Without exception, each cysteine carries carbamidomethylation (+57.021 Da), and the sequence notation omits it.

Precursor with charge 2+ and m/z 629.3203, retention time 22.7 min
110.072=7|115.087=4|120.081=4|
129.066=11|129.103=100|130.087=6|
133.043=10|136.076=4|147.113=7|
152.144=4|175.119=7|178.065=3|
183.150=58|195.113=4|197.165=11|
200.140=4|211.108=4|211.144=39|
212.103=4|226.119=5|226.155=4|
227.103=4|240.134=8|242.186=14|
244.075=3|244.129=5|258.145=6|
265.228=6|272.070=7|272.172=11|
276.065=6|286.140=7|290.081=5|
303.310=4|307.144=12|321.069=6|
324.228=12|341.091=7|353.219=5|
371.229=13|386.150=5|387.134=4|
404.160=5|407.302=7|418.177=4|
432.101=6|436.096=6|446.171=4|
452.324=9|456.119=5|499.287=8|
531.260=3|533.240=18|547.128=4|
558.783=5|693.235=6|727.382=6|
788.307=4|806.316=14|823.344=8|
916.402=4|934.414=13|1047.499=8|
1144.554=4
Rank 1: LNQQQLPECK [likely]
Measured neutral mass: 1256.626 Da
Peak labels:
y1-H2O 129.103
y1-NH3 130.087
imm C(cam) 133.043
y1 147.113
a2 200.140
b2-NH3 211.108
y2 307.144
y3-H2O 418.177
y4 533.240
y9 1144.554

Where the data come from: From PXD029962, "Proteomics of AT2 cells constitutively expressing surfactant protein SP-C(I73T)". The sample was obtained from Mus musculus. AT2 cells isolated, proteins extracted by MPLEx, reduced, alkylated, trypsin digested, C18 desalted; nanoLC (70 cm C18) on Q Exactive HF-X, data-dependent HCD, label-free. Sample conditions: strain: C57BL/6J; material: isolated lung alveolar type 2 cells; genotype: Sftpc I73T knock-in (I73T/CreERT). Proteolytic enzyme: trypsin. Acquired with HCD fragmentation.